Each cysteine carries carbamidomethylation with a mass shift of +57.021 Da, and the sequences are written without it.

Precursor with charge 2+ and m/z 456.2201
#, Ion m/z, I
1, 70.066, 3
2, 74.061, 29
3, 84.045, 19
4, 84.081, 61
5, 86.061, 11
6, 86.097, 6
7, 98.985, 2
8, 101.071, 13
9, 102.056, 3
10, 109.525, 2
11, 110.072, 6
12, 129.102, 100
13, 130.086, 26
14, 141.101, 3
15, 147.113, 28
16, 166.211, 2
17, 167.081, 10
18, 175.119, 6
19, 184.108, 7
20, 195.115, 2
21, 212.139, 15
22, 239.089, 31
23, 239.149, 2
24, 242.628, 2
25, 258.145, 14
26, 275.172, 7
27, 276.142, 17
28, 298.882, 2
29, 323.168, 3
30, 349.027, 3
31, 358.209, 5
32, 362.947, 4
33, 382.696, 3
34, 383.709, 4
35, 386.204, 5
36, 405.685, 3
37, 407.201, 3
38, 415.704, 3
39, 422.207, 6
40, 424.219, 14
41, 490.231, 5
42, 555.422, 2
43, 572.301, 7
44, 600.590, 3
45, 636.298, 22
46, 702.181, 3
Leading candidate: M[Oxidation]KDVM[Oxidation]QK
Certainty: 99%
Competing matches: none in contention
Elemental formula: C36H66N10O13S2; Mass error: +0.5 ppm; Share of listed intensity explained: 69%; Backbone bonds with an ion: 5 of 6; From protein: Transmembrane 9 superfamily member (LMXM_08_29_1600, E9ALR2); Residues: 274-280; Stretches of unproven order: D3-V4
Marked peaks: immonium Q-NH3 = 84.045, immonium K-NH3 = 84.081, immonium Q = 101.071, y1-H2O = 129.102, y1-NH3 = 130.086, y1 = 147.113, b2-CH4SO = 212.139, y2-NH3 = 258.145, y2 = 275.172, b2 = 276.142, y3-CH4SO = 358.209, y6++ = 382.696, y3 = 422.207, prec-CH4SO++ = 424.219, b4 = 490.231, y5-CH4SO = 572.301, y5 = 636.298

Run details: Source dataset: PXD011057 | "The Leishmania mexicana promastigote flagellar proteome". Sample origin: Leishmania mexicana MHOM/GT/2001/U1103. Experimental condition: run type: fraction series; time: promastigote stage; material: deflagellated cell bodies; extract: detergent-soluble (1% octylglucoside supernatant); fraction: gel slice 3. The peptides come from proteins digested with trypsin. Instrument of acquisition: Q Exactive.